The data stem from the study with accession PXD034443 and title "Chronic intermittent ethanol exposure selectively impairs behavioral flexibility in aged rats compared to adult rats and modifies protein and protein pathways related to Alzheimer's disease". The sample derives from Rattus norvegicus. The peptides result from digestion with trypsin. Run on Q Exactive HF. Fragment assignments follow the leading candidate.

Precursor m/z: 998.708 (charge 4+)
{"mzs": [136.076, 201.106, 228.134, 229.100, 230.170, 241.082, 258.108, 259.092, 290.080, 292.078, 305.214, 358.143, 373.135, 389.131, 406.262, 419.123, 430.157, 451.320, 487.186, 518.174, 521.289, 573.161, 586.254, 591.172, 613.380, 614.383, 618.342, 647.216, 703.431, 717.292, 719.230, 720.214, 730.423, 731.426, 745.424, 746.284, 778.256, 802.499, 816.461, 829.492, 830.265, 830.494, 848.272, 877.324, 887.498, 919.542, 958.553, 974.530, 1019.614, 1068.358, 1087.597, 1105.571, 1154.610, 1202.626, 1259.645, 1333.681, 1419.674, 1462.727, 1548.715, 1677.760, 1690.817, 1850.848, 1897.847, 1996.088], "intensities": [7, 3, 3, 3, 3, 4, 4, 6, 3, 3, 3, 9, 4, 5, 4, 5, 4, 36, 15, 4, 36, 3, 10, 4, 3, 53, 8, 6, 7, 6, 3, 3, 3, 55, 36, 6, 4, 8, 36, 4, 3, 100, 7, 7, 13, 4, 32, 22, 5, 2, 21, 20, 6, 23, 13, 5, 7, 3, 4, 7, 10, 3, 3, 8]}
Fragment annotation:
y1 451.32
y2 614.38
y3 745.42
y4 816.46
y5 887.50
y6 974.53
y7 1105.57
y9 1333.68
y10 1462.73
y12 1690.82
y13 1850.85
b1 406.26
b2 521.29
b3 618.34
b4 731.43
b5 830.49
b6 958.55
b7 1087.60
b8 1202.63
b9 1259.65
b10 1419.67
b11 1548.72
b12 1677.76
b14 1897.85
a4 703.43
a5 802.50
internal-PM-28 201.11
internal-VQ 228.13
internal-PM 229.10
internal-EE-18 241.08
internal-QE 258.11
internal-EE 259.09
internal-C[Carbamidomethyl]E 290.08
internal-MC[Carbamidomethyl] 292.08
internal-PME 358.14
internal-QEN[Deamidated] 373.14
internal-MC[Carbamidomethyl]P 389.13
internal-C[Carbamidomethyl]EE 419.12
internal-QEN[Deamidated]G 430.16
internal-PMEE 487.19
internal-C[Carbamidomethyl]PME 518.17
internal-PMEEV 586.25
internal-PMEEVM 717.29
immonium Y 136.08
cleaved tag 305.21
Hits:
1. [TMTpro]-TDPLVQEN[Deamidated]GC[Carbamidomethyl]EEYGIMC[Carbamidomethyl]PMEEVMSAAMYK[TMTpro] - confident, 99%
Elemental formula: C157[13C]14H269N35[15N]4O57S6; Calculated monoisotopic mass: 3990.8025 Da; Share of listed intensity explained: 89%; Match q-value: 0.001; Protein match: Oxidation resistance protein 1 (Oxr1, Q4V8B0); Protein positions: 240-268; Order not shown by the fragments: Y13-G14, I15-M16, P18-M19, E21-V22